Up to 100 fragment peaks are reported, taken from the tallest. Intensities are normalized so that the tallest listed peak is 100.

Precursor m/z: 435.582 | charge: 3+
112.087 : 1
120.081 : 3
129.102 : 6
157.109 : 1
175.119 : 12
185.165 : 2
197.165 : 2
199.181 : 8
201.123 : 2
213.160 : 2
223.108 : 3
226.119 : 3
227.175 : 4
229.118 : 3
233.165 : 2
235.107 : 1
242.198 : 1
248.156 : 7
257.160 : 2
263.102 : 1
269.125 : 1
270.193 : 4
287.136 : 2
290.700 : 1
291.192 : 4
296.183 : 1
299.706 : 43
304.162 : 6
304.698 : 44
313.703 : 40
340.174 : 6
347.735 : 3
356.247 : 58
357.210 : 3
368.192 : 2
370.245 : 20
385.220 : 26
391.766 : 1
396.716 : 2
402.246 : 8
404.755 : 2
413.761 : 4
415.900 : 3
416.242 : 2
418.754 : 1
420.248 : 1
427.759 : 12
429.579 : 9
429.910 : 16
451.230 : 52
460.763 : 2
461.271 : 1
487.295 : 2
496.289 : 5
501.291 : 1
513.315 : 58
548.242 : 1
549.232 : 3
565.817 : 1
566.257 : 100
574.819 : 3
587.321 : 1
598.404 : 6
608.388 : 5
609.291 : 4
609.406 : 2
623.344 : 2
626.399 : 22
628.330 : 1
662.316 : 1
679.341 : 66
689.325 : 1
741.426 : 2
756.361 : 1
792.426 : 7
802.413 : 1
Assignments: 175.119: y1 +R; 304.162: y2 +E; 451.230: y3 +F; 226.119: y3^2; 566.257: y4 +D; 679.341: y5 +L; 340.174: y5^2; 792.426: y6 +L; 396.716: y6^2; 460.763: y7^2 +K; 574.819: y9^2 +LD; 270.193: b2 +RL; 385.220: b3 +D; 513.315: b4 +K; 257.160: b4^2; 626.399: b5 +L; 313.703: b5^2; 370.245: b6^2 +L; 427.759: b7^2 +D; 501.291: b8^2 +F; 565.817: b9^2 +E; 157.109: y1-H2O; 287.136: y2-NH3; 548.242: y4-H2O; 549.232: y4-NH3; 662.316: y5-NH3; 368.192: b3-NH3; 496.289: b4-NH3; 248.156: b4-H2O^2; 608.388: b5-H2O; 304.698: b5-H2O^2; 418.754: b7-H2O^2; 242.198: a2; 598.404: a5; 429.579: parent-H2O^3; 429.910: parent-NH3^3; 199.181: internal LL-CO; 201.123: internal LD-CO; 227.175: internal LL; 229.118: internal LD; 235.107: internal DF-CO; 263.102: internal DF; 112.087: Imm-R-NH3; 120.081: Imm-F
Best match: RLDKLLDFER [almost certain, 99%]
Formula: C58H97N17O17
Share of listed intensity explained: 77%
Backbone bonds with an ion: 9 of 9
Residues the ladder does not order: none

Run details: Conditions of this sample: run type: standard. For these spectra the fragmentation method was HCD. Sample: chemically synthesised peptides.